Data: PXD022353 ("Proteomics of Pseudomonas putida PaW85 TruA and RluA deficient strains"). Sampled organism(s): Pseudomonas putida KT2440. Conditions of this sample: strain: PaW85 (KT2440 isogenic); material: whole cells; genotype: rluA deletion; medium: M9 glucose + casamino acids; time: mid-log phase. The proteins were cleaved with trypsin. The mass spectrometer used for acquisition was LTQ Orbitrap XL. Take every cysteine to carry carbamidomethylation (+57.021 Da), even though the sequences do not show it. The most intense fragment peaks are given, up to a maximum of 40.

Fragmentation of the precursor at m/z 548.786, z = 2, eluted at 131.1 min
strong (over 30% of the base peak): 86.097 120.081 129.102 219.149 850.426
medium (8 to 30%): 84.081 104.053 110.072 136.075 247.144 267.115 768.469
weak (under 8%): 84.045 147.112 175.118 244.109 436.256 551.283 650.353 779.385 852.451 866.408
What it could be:
1) FVAEVDAAFK - almost certain
Modified residues: none
Chemical formula: C52H77N11O15
Theoretical neutral mass: 1095.5601 Da
Bonds covered: 6 of 9
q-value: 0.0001
From protein: Ribosome-recycling factor (frr, Q88MH7)
Protein positions: 167-176
Measured neutral mass: 1095.557 Da
What each peak is: 84.05 immonium E-H2O, 84.08 immonium K-NH3, 120.08 immonium F, 129.10 y1-H2O, 147.11 y1, 219.15 a2, 247.14 b2, 436.26 y4, 551.28 y5, 650.35 y6, 779.39 y7, 850.43 y8